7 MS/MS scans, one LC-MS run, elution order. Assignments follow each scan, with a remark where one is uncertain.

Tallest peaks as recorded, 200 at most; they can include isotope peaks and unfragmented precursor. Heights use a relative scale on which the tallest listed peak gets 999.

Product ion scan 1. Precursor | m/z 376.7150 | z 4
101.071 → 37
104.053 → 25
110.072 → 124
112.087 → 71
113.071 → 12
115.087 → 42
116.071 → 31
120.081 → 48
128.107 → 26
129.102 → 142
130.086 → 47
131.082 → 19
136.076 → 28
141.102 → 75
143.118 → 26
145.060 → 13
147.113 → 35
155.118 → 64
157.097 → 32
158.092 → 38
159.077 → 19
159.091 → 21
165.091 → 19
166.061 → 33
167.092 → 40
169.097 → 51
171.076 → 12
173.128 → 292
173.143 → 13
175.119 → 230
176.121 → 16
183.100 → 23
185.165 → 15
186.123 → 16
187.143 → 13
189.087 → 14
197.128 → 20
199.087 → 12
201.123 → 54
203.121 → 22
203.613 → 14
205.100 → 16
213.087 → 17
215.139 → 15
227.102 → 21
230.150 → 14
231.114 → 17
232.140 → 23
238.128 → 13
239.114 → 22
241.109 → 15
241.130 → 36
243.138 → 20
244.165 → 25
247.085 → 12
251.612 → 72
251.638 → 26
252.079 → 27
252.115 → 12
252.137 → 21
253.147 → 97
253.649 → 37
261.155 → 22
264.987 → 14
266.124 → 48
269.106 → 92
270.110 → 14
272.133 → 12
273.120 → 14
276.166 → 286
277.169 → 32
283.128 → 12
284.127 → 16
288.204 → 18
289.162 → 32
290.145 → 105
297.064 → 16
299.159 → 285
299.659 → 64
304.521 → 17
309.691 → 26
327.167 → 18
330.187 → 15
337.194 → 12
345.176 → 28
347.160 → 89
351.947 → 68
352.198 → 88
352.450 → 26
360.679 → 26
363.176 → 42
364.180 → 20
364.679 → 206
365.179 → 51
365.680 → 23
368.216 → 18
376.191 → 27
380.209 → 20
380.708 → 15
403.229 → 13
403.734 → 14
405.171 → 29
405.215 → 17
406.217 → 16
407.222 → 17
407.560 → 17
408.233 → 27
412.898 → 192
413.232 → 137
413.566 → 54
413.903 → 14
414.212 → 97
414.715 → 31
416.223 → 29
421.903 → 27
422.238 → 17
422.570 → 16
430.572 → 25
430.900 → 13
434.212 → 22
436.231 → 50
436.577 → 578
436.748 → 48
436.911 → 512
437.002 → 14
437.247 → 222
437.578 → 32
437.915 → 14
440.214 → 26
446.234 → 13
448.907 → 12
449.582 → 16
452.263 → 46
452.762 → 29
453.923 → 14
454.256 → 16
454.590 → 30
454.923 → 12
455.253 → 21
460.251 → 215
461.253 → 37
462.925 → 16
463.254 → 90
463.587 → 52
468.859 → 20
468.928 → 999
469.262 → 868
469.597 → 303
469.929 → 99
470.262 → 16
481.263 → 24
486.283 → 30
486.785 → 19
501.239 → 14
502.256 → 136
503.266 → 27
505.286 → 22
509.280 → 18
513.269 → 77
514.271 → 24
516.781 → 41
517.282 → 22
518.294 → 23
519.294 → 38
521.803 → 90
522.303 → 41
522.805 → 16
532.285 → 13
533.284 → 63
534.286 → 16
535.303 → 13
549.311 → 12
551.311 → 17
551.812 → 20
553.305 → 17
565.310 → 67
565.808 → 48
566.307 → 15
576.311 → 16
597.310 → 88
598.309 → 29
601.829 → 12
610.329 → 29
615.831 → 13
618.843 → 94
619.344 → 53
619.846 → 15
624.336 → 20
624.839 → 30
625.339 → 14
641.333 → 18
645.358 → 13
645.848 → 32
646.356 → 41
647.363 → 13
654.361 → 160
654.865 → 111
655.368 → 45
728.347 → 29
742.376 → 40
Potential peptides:
1) VPAH(+57.02)AVITRPETR [highly likely]
Modified residues: carbamidomethylation on H4; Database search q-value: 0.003
Ion assignments:
Imm-H 110.072
Imm-R-17 112.087
int PA-28 141.102
y1-17 158.092
int PA 169.097
y1 175.119
y1 iso1 176.121
int IT-28 187.143
b2 197.128
int IT 215.139
int PE 227.102
int AH(+57.02)-28 238.128
y4(2+) 251.638
int AH(+57.02) 266.124
y2 276.166
y2 iso1 277.169
y12(4+) 351.947
y12(4+) iso1 352.198
y12(4+) iso2 352.450
int PAH(+57.02) 363.176
int PAH(+57.02) iso1 364.180
y6(2+) 380.209
y6(2+) iso1 380.708
y10(3+) 412.898
y10(3+) iso1 413.232
y10(3+) iso2 413.566
y10(3+) iso3 413.903
int PAH(+57.02)A 434.212
int AH(+57.02)AV 436.231
y11(3+) 436.577
y7(2+) 436.748
y11(3+) iso1 436.911
y11(3+) iso2 437.247
y11(3+) iso3 437.578
y12(3+) 468.928
y12(3+) iso1 469.262
y12(3+) iso2 469.597
y12(3+) iso3 469.929
y8(2+) 486.283
y8(2+) iso1 486.785
y4 502.256
a5 505.286
y9(2+) 521.803
y9(2+) iso1 522.303
y9(2+) iso2 522.805
b5 533.284
b5 iso1 534.286
y10-17(2+) 610.329
y10(2+) 618.843
y10(2+) iso1 619.344
y10(2+) iso2 619.846
y5-17 641.333
y11-18(2+) 645.358
y11-17(2+) 645.848
y11(2+) 654.361
y11(2+) iso1 654.865
y11(2+) iso2 655.368

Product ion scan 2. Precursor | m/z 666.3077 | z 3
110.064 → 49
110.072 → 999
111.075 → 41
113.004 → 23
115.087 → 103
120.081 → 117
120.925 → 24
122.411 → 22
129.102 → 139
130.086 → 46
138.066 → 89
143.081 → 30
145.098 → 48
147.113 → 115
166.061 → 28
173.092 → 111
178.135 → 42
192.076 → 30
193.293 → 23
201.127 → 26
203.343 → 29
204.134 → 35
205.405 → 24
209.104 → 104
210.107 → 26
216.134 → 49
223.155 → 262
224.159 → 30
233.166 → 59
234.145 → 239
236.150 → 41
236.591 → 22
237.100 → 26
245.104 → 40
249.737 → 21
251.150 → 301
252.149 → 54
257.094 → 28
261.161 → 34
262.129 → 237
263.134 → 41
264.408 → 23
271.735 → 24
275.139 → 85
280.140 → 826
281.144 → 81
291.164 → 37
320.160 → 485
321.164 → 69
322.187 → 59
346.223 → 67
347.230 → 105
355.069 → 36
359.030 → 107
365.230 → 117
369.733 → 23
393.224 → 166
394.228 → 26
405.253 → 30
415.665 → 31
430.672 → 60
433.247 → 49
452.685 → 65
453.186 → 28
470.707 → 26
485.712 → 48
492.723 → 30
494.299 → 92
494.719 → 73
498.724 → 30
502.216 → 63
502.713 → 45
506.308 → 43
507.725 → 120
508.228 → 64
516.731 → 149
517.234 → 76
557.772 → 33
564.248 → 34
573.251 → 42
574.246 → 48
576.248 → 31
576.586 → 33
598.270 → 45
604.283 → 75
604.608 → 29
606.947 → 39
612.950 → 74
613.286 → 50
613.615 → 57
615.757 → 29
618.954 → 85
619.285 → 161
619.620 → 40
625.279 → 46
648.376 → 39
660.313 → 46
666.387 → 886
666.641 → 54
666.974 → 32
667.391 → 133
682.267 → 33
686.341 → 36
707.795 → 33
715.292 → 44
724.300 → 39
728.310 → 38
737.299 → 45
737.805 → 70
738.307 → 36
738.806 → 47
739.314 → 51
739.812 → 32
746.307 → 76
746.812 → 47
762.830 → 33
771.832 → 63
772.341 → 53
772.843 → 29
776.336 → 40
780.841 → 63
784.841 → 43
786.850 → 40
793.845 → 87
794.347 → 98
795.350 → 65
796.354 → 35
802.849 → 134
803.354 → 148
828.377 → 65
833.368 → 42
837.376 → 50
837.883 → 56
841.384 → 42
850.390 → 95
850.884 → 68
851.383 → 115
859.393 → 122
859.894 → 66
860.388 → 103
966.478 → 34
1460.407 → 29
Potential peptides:
1) AAHLLGGETDHSHTLQSGK + a calcium ion in place of two protons (+37.947 Da) (site open) [highly likely]
Protein: Fetuin B (fetub, A0A1S3KK24)
Ion assignments:
Imm-H 110.072
Imm-H iso1 111.075
a2 115.087
y1-18 129.102
y1-17 130.086
b2 143.081
y1 147.113
y2 204.134
int AH 209.104
int AH iso1 210.107
int HL-28 223.155
int HL-28 iso1 224.159
int HL 251.150
a3 252.149
b3-18 262.129
b3-18 iso1 263.134
b3 280.140
b3 iso1 281.144
y3 291.164
int AHL 322.187
a4 365.230
b4 393.224
b4 iso1 394.228
b10(2+) 502.216
b5 506.308
y10(2+) 574.246
y11-18(2+) 615.757
y17(3+) 618.954
y17(3+) iso1 619.285
y17(3+) iso2 619.620
precursor-18(3+) 660.313
b14-18(2+) 724.300
y14-18(2+) 737.299
y14-17(2+) 737.805
y14-17(2+) iso1 738.307
y14-17(2+) iso2 738.806
y14-17(2+) iso3 739.314
y14(2+) 746.307
y14(2+) iso1 746.812
b15-18(2+) 780.841
y15-18(2+) 793.845
y15-17(2+) 794.347
y15(2+) 802.849
y15(2+) iso1 803.354
y16-18(2+) 850.390
y16-18(2+) iso1 850.884
y16-18(2+) iso2 851.383
y16(2+) 859.393
y16(2+) iso1 859.894

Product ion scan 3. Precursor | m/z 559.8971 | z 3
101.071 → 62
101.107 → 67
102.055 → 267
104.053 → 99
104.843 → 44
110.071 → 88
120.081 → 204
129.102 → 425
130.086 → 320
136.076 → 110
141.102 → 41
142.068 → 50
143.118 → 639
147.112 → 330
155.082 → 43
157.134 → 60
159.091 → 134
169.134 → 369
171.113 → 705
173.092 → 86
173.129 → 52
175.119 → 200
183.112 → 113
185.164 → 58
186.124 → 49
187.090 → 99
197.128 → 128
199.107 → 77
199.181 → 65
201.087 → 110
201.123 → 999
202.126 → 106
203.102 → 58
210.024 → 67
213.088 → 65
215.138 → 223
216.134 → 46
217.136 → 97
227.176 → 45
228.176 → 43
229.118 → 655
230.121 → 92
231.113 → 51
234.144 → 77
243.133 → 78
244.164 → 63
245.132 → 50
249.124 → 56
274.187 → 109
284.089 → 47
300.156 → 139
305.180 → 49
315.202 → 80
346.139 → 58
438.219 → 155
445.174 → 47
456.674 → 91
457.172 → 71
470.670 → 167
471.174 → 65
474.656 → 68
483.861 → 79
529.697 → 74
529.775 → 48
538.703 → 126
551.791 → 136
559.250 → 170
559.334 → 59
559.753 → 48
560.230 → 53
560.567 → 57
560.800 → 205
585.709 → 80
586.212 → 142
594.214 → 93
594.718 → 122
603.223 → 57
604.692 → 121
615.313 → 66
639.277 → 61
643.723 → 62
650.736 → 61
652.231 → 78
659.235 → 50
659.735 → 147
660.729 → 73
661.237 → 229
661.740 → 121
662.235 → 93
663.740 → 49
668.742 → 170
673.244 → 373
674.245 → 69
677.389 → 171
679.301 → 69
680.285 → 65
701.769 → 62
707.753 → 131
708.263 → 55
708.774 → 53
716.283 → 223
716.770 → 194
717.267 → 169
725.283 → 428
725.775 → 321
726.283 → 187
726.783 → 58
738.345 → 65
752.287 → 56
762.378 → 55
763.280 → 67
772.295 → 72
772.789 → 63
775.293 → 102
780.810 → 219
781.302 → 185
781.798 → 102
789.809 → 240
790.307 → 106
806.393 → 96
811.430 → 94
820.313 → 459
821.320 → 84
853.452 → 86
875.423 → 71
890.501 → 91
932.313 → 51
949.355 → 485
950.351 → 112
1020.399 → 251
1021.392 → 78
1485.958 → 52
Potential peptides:
1) VELMENGEVC(+57.02)SSASK and a calcium ion in place of two protons (+37.947 Da), position not fixed by the fragments [highly likely]
Ion assignments:
Imm-K 101.107
Imm-E 102.055
Imm-M 104.053
y1-18 129.102
y1-17 130.086
y1 147.112
a2 201.123
a2 iso1 202.126
y2-18 216.134
b2 229.118
b2 iso1 230.121
y2 234.144
y3 305.180
y13(3+) 483.861
y10-18(2+) 529.697
y10(2+) 538.703
y11-18(2+) 594.214
y11-17(2+) 594.718
y11(2+) 603.223
y6 639.277
y12-18(2+) 659.735
y12(2+) 668.742
y13-18(2+) 716.283
y13-17(2+) 716.770
y13-17(2+) iso1 717.267
y13(2+) 725.283
y7 738.345
y14-18(2+) 780.810
y14(2+) 789.809
y14(2+) iso1 790.307

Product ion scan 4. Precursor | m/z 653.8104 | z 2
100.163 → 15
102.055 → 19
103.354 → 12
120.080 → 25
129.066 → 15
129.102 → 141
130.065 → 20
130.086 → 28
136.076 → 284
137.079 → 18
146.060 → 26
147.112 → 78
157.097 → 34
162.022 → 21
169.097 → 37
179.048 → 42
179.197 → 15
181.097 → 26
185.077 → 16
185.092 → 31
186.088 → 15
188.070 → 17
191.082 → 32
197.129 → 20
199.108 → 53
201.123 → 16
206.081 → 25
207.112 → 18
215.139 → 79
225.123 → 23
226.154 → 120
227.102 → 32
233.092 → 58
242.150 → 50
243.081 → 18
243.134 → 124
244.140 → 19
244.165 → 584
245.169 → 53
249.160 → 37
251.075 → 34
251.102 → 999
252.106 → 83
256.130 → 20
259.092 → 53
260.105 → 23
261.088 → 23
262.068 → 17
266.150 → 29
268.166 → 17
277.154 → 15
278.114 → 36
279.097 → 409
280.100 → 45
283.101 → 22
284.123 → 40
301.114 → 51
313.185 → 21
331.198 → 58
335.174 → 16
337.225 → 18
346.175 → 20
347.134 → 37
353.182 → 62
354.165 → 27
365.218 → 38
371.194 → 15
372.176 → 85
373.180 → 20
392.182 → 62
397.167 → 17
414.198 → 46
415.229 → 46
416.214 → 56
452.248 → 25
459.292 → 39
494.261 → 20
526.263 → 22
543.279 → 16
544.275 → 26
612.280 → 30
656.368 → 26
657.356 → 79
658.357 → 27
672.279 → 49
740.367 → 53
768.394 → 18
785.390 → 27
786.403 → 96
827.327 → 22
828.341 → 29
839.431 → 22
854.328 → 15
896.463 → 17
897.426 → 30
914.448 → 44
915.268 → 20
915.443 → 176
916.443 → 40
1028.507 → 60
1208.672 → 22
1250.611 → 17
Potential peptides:
1) DYIEELQGN(+0.98)PK [more likely than not]
2) DYIEELQ(+0.98)GNPK [less likely]
Ion assignments (top candidate):
Imm-E 102.055
y1-18 129.102
y1-17 130.086
Imm-Y 136.076
Imm-Y iso1 137.079
y1 147.112
int QG 186.088
int IE-28 215.139
int IE-18 225.123
y2-18 226.154
int LQ 242.150
int IE 243.134
y2 244.165
y2 iso1 245.169
int YI-28 249.160
a2 251.102
a2 iso1 252.106
int EE 259.092
b2-18 261.088
int YI 277.154
b2 279.097
b2 iso1 280.100
int QGN(+0.98) 301.114
int ELQ-18 353.182
int IEE-18 354.165
int ELQ 371.194
int IEE 372.176
int IEE iso1 373.180
b3 392.182
int LQGN(+0.98) 414.198
y4 416.214
y5 544.275
y6 657.356
y6 iso1 658.357
y7-18 768.394
y7 786.403
y8-18 897.426
y8 915.443
y8 iso1 916.443

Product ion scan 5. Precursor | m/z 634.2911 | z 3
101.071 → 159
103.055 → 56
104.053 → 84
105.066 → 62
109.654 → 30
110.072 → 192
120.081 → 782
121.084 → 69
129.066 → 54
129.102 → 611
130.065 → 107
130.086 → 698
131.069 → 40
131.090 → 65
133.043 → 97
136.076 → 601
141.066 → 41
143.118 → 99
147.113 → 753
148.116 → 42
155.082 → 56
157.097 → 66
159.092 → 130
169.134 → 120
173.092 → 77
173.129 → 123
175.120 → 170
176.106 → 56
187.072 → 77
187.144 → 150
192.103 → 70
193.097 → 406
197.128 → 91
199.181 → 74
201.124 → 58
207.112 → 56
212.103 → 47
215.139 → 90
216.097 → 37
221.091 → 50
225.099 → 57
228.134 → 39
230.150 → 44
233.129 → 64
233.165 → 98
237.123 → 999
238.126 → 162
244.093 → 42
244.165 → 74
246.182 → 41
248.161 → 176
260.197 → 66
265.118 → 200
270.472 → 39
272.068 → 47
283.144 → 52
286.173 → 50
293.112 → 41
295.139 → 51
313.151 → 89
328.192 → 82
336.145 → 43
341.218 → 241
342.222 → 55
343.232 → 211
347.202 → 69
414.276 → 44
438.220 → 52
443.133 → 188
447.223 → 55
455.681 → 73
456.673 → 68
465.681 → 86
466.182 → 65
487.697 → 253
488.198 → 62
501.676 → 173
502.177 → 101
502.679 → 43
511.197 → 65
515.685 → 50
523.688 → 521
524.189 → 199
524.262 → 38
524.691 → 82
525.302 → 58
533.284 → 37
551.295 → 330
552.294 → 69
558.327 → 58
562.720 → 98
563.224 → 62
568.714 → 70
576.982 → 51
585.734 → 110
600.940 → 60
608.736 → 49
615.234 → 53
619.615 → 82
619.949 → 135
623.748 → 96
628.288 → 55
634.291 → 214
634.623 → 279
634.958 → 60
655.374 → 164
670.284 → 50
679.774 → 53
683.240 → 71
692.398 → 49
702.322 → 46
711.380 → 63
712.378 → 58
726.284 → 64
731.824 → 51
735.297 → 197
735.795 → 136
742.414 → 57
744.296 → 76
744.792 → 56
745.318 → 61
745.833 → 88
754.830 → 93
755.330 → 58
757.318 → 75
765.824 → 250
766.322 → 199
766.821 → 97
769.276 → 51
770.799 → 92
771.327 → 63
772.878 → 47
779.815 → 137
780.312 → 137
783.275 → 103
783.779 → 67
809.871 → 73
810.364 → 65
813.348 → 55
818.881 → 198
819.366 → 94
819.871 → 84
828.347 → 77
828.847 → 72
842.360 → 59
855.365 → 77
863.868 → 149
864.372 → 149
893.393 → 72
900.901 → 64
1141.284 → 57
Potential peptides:
1) TYFSHWADLSPGSAPVK plus a potassium ion in place of a proton (+37.956 Da), site not determined [highly likely]
Ion assignments:
Imm-H 110.072
Imm-F 120.081
Imm-F iso1 121.084
y1-18 129.102
y1-17 130.086
y1-17 iso1 131.090
Imm-Y 136.076
y1 147.113
y1 iso1 148.116
int PG 155.082
Imm-W 159.092
int PV-28 169.134
int LS-28 173.129
int PV 197.128
int LS 201.124
int GSA 216.097
int SH 225.099
a2 237.123
a2 iso1 238.126
y2 246.182
b2 265.118
int PGSA 313.151
y7(2+) 328.192
y3 343.232
y4 414.276
b8(2+) 523.688
int WAD(+37.96)L 524.189
y6 558.327
b10(2+) 623.748
precursor-18(3+) 628.288
precursor(3+) 634.291
precursor(3+) iso1 634.623
precursor(3+) iso2 634.958
y7 655.374
b13-18(2+) 735.297
b13-18(2+) iso1 735.795
y8 742.414
b13(2+) 744.296
b13(2+) iso1 744.792
b14(2+) 779.815
b14(2+) iso1 780.312
y15-18(2+) 809.871
y15(2+) 818.881
b15(2+) 828.347
b15(2+) iso1 828.847
b7 893.393

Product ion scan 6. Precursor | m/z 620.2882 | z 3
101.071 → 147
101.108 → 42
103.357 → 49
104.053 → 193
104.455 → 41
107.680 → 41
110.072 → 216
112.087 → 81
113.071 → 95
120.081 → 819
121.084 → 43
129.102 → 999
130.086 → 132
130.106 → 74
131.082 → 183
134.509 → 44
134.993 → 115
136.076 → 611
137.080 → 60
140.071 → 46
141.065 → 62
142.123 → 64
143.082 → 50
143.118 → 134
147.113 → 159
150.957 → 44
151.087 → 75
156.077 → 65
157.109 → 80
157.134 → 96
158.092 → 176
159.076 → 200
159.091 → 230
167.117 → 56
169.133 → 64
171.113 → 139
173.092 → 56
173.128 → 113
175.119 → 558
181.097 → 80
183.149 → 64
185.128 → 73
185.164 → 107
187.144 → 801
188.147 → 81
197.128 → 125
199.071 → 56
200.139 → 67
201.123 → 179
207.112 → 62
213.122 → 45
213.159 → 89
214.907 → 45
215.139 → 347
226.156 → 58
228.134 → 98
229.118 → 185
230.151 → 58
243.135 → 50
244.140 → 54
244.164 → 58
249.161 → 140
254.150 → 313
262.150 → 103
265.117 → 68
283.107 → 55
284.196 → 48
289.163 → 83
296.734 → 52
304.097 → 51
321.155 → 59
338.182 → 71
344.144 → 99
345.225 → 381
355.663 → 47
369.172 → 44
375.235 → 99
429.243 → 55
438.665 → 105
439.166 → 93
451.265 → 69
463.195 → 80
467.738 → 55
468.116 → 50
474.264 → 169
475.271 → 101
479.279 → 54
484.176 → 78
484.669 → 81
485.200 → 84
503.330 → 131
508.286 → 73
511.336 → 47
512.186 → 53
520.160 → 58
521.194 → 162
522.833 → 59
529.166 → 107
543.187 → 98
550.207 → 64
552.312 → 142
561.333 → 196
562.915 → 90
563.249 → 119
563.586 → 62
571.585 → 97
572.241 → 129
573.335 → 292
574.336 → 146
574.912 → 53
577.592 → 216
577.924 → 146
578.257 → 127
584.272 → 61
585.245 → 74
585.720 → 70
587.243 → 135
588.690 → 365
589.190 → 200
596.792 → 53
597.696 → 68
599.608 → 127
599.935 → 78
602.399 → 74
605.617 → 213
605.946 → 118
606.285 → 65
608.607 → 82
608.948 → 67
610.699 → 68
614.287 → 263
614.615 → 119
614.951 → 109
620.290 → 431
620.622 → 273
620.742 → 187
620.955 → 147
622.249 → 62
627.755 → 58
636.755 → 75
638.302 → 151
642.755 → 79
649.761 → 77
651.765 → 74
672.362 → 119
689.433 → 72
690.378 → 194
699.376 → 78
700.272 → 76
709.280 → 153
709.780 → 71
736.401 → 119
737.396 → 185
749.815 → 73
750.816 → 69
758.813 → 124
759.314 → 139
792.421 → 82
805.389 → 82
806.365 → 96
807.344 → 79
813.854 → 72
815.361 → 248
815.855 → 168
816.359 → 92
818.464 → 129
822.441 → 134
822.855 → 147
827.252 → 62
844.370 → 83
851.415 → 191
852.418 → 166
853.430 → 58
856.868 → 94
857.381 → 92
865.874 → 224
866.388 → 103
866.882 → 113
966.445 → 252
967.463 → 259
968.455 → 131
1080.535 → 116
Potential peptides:
1) KTLVDEVC(+57.02)ADESVLSR with a calcium ion in place of two protons (+37.947 Da); the site is not settled [highly likely]
Ion assignments:
a1 101.108
Imm-R-17 112.087
y1-18 157.109
y1-17 158.092
y1 175.119
b2-17 213.122
b2 230.151
y2-18 244.140
y2 262.150
y3 375.235
y5 561.333
y15(3+) 577.592
y15(3+) iso1 577.924
y15(3+) iso2 578.257
b10(2+) 585.245
y10(2+) 587.243
precursor-18(3+) 614.287
precursor(3+) 620.290
precursor(3+) iso1 620.622
precursor(3+) iso2 620.955
y11-18(2+) 642.755
b11(2+) 649.761
y11(2+) 651.765
y6-18 672.362
y6 690.378
y12-18(2+) 700.272
y12(2+) 709.280
y12(2+) iso1 709.780
y13-18(2+) 749.815
y13(2+) 758.813
y13(2+) iso1 759.314
y14-18(2+) 806.365
y14(2+) 815.361
y15-18(2+) 856.868
y15-17(2+) 857.381
y15(2+) 865.874

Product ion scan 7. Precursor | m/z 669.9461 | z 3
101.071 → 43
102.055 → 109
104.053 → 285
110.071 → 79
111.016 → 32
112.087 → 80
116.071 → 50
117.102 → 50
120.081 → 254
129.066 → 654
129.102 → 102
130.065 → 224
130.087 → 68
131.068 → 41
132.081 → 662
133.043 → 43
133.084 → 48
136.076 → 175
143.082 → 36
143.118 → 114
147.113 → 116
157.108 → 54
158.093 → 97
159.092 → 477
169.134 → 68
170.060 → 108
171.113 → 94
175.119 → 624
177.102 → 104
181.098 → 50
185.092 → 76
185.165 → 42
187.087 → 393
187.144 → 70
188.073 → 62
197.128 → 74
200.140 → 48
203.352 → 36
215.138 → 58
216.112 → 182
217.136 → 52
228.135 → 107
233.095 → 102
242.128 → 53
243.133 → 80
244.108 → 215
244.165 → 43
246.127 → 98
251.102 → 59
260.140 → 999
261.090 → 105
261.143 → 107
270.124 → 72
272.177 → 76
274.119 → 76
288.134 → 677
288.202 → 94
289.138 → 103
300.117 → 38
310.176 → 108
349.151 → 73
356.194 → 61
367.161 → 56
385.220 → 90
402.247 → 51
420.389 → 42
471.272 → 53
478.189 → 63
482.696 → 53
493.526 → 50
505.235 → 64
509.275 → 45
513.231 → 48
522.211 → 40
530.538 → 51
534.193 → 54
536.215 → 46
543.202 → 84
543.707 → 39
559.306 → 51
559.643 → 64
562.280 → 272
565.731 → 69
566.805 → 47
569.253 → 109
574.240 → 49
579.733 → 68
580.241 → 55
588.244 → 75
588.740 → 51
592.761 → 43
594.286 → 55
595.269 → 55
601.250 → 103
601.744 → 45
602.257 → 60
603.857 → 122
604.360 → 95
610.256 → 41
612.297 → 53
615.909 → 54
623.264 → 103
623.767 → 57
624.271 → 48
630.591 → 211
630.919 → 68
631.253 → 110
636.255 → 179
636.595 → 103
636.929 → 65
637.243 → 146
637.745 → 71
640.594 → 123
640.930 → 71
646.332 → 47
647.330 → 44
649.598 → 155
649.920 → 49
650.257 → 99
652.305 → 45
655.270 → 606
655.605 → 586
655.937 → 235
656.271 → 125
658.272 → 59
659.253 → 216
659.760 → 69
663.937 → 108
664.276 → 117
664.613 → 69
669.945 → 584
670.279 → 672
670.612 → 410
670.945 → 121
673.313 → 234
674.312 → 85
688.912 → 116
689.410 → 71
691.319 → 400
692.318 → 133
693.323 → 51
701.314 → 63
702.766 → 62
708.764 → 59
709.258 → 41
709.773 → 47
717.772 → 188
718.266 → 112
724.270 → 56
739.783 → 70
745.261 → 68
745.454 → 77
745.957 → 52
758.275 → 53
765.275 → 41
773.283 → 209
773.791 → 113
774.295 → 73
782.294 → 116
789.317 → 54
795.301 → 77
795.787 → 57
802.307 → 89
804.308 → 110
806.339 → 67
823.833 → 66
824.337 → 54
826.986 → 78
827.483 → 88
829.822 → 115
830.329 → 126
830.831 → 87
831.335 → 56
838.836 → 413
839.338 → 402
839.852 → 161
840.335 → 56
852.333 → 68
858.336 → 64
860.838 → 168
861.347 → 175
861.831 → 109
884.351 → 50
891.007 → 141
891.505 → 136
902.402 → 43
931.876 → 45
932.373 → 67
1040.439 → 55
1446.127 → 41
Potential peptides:
1) TWIEYWPTSDEC(+57.02)NIR plus a potassium ion in place of a proton (+37.956 Da), site not determined [highly likely]
Protein: Complement C3 isoform X1 (LOC106564830, A0A1S3L7F1)
Ion assignments:
Imm-E 102.055
Imm-R-17 112.087
Imm-C(cam) 133.043
Imm-Y 136.076
y1-18 157.108
y1-17 158.093
Imm-W 159.092
y1 175.119
a2 260.140
a2 iso1 261.143
b2-18 270.124
b2 288.134
y2 288.202
b2 iso1 289.138
y3-17 385.220
y3 402.247
y4 562.280
y13(3+) 574.240
y10(2+) 658.272
precursor-18(3+) 663.937
precursor-18(3+) iso1 664.276
precursor-18(3+) iso2 664.613
precursor(3+) 669.945
precursor(3+) iso1 670.279
precursor(3+) iso2 670.612
precursor(3+) iso3 670.945
y5-18 673.313
y5-18 iso1 674.312
y5 691.319
y5 iso1 692.318
y5 iso2 693.323
y11(2+) 739.783
y12-18(2+) 795.301
y12-17(2+) 795.787
y12(2+) 804.308
y13-17(2+) 852.333

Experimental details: Sample species: Salmo salar. Naive Atlantic salmon were challenged with the amoeba Paramoeba perurans, the cause of amoebic gill disease, and gill and serum were sampled from unchallenged controls and at 2, 3, 4, 7, 9, 11 and 14 days post-inoculation (four fish per timepoint). Label-free proteomics compared each timepoint with naive controls to characterise the early host immune response. This deposit holds serum runs only. Peptides were generated by digestion with trypsin. Acquisition details: instrument Q Exactive, fragmentation HCD.